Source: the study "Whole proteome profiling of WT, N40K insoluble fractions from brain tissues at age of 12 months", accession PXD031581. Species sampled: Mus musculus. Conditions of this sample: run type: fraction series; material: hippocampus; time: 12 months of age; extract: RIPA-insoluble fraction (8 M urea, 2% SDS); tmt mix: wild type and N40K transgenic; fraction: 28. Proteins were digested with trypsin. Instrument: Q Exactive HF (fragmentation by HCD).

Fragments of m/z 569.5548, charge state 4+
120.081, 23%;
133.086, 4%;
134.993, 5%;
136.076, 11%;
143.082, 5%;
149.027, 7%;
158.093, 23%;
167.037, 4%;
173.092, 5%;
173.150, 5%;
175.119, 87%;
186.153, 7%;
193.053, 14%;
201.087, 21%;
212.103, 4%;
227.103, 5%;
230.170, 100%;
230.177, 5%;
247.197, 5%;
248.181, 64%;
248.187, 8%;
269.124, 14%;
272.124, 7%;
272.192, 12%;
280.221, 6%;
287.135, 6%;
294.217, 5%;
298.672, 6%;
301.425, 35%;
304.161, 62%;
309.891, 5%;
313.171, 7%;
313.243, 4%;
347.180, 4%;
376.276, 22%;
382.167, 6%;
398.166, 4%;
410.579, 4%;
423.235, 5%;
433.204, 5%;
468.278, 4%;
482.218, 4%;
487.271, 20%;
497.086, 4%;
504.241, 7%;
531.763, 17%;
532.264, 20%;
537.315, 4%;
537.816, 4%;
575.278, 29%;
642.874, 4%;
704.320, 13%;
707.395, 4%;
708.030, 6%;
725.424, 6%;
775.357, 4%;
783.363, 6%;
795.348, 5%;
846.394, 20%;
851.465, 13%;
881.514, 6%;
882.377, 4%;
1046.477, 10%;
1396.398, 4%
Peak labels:
- 175.12: y1
- 304.16: y2
- 433.20: y3
- 504.24: y4
- 575.28: y5
- 704.32: y6
- 775.36: y7
- 846.39: y8
- 1046.48: y10
- 294.22: b1++
- 537.32: b5++
- 410.58: b6+++
- 158.09: y1-NH3
- 287.14: y2-NH3
- 272.12: internal-AEA
- 230.17: tag ion
- 537.82: b5++ 13C
Candidates:
1. [+229.1629]-K[+229.1629]LEEDRAEAAEAAEER (0.99)
Calculated monoisotopic mass: 2274.1857 Da
Error: +1.9 ppm
Protein: Hamartin (Tsc1, Q9EP53)
Protein positions: 974-989
Species: Mus musculus
Residues the ladder does not order: L2-D5, A7-E8